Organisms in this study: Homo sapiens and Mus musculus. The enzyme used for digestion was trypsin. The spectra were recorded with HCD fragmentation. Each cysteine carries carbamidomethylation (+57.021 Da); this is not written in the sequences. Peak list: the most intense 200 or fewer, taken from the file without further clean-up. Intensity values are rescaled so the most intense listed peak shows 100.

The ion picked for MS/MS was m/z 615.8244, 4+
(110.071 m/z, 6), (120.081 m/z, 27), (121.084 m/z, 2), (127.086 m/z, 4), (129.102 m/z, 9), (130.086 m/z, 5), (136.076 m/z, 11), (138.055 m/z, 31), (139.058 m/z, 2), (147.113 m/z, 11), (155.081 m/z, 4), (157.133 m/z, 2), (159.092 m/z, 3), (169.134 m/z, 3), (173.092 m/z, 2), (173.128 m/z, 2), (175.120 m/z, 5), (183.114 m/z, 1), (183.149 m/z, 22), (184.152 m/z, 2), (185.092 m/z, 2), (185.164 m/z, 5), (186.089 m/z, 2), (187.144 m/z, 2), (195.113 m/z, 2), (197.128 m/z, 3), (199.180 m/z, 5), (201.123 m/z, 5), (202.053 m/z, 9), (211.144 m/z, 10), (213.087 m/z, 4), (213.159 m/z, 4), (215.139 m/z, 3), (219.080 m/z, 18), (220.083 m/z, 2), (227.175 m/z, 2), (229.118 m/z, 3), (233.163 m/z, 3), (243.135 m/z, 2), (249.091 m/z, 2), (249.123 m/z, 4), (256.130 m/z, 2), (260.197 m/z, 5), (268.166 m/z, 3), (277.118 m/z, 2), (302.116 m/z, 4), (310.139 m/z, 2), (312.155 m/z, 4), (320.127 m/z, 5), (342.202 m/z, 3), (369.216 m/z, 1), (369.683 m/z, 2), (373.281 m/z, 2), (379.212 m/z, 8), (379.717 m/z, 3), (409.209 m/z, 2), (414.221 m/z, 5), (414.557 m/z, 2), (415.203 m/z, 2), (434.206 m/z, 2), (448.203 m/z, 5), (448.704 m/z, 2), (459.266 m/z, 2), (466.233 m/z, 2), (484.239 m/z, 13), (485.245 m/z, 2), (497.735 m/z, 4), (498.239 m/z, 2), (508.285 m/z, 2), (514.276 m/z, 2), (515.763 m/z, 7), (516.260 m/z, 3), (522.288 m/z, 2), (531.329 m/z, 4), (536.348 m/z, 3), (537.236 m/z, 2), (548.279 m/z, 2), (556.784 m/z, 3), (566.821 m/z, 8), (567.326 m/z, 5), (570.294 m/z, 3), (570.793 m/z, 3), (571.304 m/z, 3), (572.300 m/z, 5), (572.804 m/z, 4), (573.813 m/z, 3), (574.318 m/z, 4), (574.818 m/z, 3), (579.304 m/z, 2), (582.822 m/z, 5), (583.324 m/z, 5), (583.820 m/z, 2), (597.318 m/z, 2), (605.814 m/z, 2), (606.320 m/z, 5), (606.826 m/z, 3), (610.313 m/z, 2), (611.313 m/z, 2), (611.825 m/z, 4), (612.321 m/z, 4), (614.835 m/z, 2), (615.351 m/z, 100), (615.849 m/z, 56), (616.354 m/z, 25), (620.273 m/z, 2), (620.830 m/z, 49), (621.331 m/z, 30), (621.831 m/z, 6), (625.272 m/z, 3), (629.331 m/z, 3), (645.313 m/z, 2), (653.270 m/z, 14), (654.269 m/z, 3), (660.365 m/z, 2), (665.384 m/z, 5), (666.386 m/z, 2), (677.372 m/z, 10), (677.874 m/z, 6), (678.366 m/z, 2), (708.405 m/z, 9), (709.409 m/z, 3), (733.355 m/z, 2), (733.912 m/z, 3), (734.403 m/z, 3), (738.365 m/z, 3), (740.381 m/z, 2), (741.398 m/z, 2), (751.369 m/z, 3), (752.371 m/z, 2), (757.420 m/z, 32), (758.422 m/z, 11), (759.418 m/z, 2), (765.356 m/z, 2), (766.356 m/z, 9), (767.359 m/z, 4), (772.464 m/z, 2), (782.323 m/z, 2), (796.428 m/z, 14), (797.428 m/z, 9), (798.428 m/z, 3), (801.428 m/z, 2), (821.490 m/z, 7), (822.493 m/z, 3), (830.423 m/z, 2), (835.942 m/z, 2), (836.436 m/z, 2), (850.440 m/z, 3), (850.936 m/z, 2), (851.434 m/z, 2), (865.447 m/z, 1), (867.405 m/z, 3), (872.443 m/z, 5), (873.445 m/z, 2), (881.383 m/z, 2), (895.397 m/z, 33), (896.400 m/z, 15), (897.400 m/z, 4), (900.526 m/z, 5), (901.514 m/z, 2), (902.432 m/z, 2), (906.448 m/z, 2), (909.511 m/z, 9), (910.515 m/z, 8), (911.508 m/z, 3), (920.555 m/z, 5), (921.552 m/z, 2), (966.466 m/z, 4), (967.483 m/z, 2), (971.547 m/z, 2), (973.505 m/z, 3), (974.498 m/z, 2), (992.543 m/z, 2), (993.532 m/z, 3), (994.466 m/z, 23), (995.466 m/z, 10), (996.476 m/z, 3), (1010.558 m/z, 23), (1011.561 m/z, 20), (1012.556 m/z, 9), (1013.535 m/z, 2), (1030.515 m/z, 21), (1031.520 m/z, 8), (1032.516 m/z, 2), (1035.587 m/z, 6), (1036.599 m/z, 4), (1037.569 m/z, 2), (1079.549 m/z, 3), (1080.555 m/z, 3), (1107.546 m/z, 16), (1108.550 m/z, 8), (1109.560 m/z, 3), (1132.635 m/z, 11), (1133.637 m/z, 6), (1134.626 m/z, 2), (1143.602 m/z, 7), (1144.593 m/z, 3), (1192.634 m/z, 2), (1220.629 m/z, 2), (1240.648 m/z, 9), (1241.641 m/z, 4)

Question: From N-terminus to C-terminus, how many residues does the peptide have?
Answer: It contains 21 residues.

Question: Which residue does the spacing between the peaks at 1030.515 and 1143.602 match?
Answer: Taking the difference yields 113.087, in agreement with leucine or isoleucine (L/I), residue mass 113.084.

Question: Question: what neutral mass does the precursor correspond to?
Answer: 2459.268 Da, where the mass equals 4 times (m/z − 1.00728).

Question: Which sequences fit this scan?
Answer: MRDSYIEVLLPLGTDPELRDK
P(correct): 99%

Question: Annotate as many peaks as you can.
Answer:
y1-H2O: 129.102
y1-NH3: 130.086
imm Y: 136.076
y1: 147.113
int. LP-CO: 183.149
int. LP-CO M+1: 184.152
int. DP-CO: 185.092
int. VL-CO: 185.164
int. LL-CO: 199.180
int. EV-CO: 201.123
int. LP: 211.144
int. DP: 213.087
int. VL: 213.159
int. IE-CO: 215.139
int. LL: 227.175
int. EV: 229.118
int. IE: 243.135
int. PLG: 268.166
int. IEV: 342.202
int. PLGT: 369.216
y6++: 379.212
y6++ M+1: 379.717
y11+++: 414.221
y11+++ M+1: 414.557
b7++: 448.203
b7++ M+1: 448.704
int. PLGTD: 484.239
int. PLGTD M+1: 485.245
b8++: 497.735
b8++ M+1: 498.239
y9++: 515.763
y4: 531.329
y10++: 572.300
y10++ M+1: 572.804
int. PELRD: 611.313
y11-H2O++: 611.825
y11-H2O++ M+1: 612.321
y11++: 620.830
y11++ M+1: 621.331
y11++ M+2: 621.831
a5: 625.272
b5: 653.270
b5 M+1: 654.269
y5: 660.365
y12++: 677.372
y12++ M+1: 677.874
y13++: 733.912
a6: 738.365
y6: 757.420
y6 M+1: 758.422
y6 M+2: 759.418
b6: 766.356
b6 M+1: 767.359
a7: 867.405
y7: 872.443
y7 M+1: 873.445
b7: 895.397
b7 M+1: 896.400
b7 M+2: 897.400
a8: 966.466
y8: 973.505
b8: 994.466
b8 M+1: 995.466
b8 M+2: 996.476
y9: 1030.515
y9 M+1: 1031.520
y9 M+2: 1032.516
a9: 1079.549
a9 M+1: 1080.555
b9: 1107.546
b9 M+1: 1108.550
b9 M+2: 1109.560
y10: 1143.602
a10: 1192.634
b10: 1220.629
y11: 1240.648
y11 M+1: 1241.641
Probable co-eluting peptide: AM[+15.9949]TLMEYLIK (2+), giving b2 219.080, y2 260.197, b3 320.127, y3 373.281, y5 665.384, y6 796.428, y7 909.511, y8 1010.558